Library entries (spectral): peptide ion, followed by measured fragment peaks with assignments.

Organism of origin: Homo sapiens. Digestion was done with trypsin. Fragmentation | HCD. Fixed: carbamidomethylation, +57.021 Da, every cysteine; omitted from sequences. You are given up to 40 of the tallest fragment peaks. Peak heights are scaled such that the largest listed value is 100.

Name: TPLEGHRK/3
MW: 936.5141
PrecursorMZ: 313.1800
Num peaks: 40
104.053 20
106.090 21
110.072 62 immonium H
115.087 18
129.102 30 y1-H2O
137.103 21
137.116 31
143.081 20
143.118 33
155.081 34
155.127 27
171.113 20 a2
175.119 26
183.149 80
185.127 65
209.103 20
211.144 26
215.138 21
247.140 27
249.149 17 y4^2+
251.166 38
266.159 18
275.657 18
279.496 86 y7^3+
284.195 48 a3
288.192 16
304.667 25 y5-H2O^2+
304.685 16
353.204 15
354.692 17
369.198 17
370.214 48 y6^2+
415.236 33
418.739 33 y7^2+
436.280 17
497.293 73 y4
498.241 27
611.323 22
626.336 100 y5
739.420 49 y6
How sure: very strong